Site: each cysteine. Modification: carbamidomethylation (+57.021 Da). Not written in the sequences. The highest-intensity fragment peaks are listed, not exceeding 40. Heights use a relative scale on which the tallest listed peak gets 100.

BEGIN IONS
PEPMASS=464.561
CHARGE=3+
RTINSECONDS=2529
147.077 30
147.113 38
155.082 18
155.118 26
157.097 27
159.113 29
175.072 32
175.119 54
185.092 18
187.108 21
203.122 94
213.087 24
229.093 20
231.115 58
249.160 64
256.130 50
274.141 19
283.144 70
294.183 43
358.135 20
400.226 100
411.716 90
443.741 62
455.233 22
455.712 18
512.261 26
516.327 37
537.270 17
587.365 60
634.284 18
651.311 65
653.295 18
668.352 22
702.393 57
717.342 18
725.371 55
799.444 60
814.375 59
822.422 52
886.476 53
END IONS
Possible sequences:
* YFATSPGGVAHER (confidence 0.99)
Mods: none | Calculated mass: 1390.6630 Da | Intensity explained: 24% | Bond coverage: 6 of 12 | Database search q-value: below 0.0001 | Source protein: NADH dehydrogenase [ubiquinone] 1 beta subcomplex subunit 9 (101739528, A0A8R2AIN8) | Neutral mass: 1390.661 Da | Order taken from the database: Y1-T4, G8-V9, A10-E12
Explained peaks: y1 175.119, y4 512.261, y6 668.352, y7 725.371, y8 822.422, y8^2 411.716, y9^2 455.233, a2 283.144
Further peaks fit a co-eluting peptide: LYNNEFK, 2+, precursor 464.23. Ions: y1 147.113, y2 294.183, y4 537.270, b5 634.284, y5 651.311, y6 814.375

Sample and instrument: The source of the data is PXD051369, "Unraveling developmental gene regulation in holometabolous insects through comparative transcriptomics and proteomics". The origin of the sample is Bombyx mori. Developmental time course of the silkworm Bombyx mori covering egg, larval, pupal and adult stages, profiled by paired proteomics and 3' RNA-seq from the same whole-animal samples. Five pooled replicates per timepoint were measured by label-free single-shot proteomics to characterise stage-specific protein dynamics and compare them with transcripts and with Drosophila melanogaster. Recorded for this sample: material: whole animal; time: pupa, day 3 post-pupation; stage: pupa. The protein sample was treated with trypsin for digestion. Fragmentation was carried out by HCD, with Orbitrap Exploris 480 as the instrument.